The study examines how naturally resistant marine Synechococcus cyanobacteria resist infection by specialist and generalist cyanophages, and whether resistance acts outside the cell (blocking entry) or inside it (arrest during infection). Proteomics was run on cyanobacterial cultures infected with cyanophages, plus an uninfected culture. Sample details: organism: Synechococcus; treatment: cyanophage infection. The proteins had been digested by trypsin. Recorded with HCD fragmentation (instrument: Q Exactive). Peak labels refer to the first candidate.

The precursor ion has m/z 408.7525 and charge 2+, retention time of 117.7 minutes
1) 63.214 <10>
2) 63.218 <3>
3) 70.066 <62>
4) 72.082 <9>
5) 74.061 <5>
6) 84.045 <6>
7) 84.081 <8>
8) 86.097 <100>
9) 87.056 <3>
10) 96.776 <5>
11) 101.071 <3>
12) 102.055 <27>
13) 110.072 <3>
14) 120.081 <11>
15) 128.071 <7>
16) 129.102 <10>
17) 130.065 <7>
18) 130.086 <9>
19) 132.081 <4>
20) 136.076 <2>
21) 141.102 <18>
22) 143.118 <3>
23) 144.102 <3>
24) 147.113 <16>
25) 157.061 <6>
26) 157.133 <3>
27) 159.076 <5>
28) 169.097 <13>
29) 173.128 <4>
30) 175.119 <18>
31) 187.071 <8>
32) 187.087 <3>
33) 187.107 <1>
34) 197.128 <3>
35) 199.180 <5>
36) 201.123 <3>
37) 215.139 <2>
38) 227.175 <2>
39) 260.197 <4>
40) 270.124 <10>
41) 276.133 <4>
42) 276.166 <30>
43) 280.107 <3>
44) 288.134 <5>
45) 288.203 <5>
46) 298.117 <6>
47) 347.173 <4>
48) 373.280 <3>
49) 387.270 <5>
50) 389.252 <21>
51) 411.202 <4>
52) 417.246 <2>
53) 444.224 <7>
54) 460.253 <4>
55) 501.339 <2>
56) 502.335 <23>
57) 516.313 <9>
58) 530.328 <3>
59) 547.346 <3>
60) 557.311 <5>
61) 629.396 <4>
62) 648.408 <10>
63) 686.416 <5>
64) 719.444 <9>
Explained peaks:
y1 +K 147.113
y2 +I 260.197
y3 +L 373.280
y4 +Q 501.339
y5 +F 648.408
y6 +A 719.444
b2 +PA 169.097
b4 +FQ 444.224
b5 +L 557.311
y1-H2O 129.102
y1-NH3 130.086
a2 141.102
LI-CO internal 199.180
LI internal 227.175
FQ internal 276.133
AFQ internal 347.173
AFQL internal 460.253
immonium P 70.066
immonium Q-NH3 84.045
immonium K-NH3 84.081
immonium L/I 86.097
immonium Q 101.071
immonium F 120.081
Suggested sequence: PAFQLIK
Posterior probability: 99%
Modifications: none | Chemical formula: C40H65N9O9 | Monoisotopic mass: 815.4905 Da | Backbone bonds with an ion: 6 of 6 | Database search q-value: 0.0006 | Precursor neutral mass: 815.490 Da | Cleavage: one end was not made by the enzyme